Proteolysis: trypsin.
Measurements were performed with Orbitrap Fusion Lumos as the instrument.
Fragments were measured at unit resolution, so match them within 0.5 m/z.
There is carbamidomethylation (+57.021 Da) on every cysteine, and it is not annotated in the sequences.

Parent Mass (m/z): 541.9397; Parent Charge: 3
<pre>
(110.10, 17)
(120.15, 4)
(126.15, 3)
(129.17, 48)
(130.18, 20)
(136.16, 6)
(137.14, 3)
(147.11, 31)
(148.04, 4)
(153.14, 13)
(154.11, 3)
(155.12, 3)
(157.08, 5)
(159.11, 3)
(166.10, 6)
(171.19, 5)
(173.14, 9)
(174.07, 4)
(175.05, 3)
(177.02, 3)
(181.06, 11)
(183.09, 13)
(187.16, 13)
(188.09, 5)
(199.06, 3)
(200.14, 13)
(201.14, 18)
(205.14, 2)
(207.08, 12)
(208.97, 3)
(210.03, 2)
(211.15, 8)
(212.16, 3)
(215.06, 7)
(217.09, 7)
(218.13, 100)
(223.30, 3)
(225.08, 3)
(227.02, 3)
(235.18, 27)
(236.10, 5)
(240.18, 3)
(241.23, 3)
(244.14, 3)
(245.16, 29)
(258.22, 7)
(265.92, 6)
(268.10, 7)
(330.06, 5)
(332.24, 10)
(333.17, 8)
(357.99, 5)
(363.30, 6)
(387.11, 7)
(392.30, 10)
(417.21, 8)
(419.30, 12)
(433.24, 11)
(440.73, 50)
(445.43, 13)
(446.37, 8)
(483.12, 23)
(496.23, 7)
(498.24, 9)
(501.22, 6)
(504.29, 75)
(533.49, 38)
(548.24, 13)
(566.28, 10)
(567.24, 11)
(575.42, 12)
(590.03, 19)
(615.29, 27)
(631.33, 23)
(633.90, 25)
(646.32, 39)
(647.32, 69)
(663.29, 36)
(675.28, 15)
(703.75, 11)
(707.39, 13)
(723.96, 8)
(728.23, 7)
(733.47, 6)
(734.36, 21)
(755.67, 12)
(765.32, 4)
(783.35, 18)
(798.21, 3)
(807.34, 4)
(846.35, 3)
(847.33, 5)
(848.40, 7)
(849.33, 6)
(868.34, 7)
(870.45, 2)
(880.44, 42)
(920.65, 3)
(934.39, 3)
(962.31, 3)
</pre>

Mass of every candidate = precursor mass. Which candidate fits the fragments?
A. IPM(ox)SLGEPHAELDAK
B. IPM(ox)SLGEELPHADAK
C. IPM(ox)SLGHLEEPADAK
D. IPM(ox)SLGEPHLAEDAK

Answer: A
Looking at matched b and y ions, we get 21 for A, 16 for B, 17 for C and 18 for D.

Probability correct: 99%
Peak labels: y1 at 147.11 | y2 at 218.13 | y5 at 575.42 | y6 at 646.32 | y7 at 783.35 | y7++ at 392.30 | y8 at 880.44 | y8++ at 440.73 | y10++ at 533.49 | y12++ at 633.90 | y13++ at 707.39 | y14+++ at 504.29 | b2 at 211.15 | b6 at 615.29 | b11++ at 590.03 | b13++ at 703.75 | y1-H2O at 129.17 | y2-H2O at 200.14 | y2-NH3 at 201.14 | a2 at 183.09 | a4 or y12-H2O+++ at 417.21 | immonium H at 110.10